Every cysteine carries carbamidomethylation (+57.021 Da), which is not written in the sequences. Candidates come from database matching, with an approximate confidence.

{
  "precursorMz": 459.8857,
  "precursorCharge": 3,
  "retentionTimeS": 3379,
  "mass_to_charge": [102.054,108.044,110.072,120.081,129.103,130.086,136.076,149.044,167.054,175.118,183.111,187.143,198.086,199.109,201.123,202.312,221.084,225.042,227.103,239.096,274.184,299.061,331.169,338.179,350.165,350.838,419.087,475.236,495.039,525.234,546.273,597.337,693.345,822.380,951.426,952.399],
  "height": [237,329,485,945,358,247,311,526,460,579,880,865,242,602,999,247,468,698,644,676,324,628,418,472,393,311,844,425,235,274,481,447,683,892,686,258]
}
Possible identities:
#1 EVTPEEFAHYR 99%
Matched intensity: 41%
Cleavages seen: 8 of 10
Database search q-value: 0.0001
Precursor neutral mass: 1376.635 Da
Order taken from the database: E1-T3
Assignments: 175.118 (y1) | 338.179 (y2) | 475.236 (y3) | 546.273 (y4) | 693.345 (y5) | 822.380 (y6) | 951.426 (y7) | 350.165 (y8(3+)) | 102.054 (a1) | 201.123 (a2) | 110.072 (immonium H) | 120.081 (immonium F) | 136.076 (immonium Y)

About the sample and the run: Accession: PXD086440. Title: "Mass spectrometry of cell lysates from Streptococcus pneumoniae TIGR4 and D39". Species listed for the study: Streptococcus pneumoniae TIGR4 and Streptococcus pneumoniae D39. Experimental condition: strain: TIGR4; genotype: wild type; material: cell lysate; extract: size-exclusion fractions 4-5, >10 kDa, SDS-PAGE band. Cleaved with trypsin. Source instrument: Q Exactive HF.